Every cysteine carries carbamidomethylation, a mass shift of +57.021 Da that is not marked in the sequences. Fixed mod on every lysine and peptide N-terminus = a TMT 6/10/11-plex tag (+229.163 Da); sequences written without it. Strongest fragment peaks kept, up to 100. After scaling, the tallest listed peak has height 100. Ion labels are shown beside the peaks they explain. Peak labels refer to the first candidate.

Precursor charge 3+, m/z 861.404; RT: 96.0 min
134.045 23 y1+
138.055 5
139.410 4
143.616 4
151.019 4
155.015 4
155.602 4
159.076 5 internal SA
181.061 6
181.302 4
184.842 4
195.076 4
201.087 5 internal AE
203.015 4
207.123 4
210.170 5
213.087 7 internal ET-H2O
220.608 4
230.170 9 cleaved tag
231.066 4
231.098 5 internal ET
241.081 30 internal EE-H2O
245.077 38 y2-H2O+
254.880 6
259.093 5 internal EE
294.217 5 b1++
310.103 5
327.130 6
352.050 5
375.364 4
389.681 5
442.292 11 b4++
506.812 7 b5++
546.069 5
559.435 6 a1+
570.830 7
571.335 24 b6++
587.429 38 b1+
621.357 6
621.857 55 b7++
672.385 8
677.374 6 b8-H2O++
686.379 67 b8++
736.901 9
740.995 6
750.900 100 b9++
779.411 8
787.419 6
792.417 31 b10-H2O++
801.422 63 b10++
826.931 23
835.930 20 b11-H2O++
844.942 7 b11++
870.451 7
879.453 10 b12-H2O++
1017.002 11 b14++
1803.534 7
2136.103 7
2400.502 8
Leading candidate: KPAQEETEETSSQESAEED (almost certain, 99%)
PTMs: only the fixed ones | Elemental formula: C99[13C]8H170N24[15N]2O47 | Calculated monoisotopic mass: 2581.1921 Da | Cleavages seen: 11 of 18 | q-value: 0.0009 | Measured neutral mass: 2581.190 Da | Order not fixed by the main ion series: P2-Q4, S12-E14, S15-E18

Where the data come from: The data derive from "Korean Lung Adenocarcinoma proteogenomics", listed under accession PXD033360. Source organism: Homo sapiens. Sample details: material: lung tissue; clinical group: never-smoker lung adenocarcinoma without EGFR or ALK alteration; extract: tryptic peptides, high-pH reversed-phase fraction, global proteome; fraction: 14. The digestion used trypsin. Mass spectrometer Q Exactive, fragmentation HCD.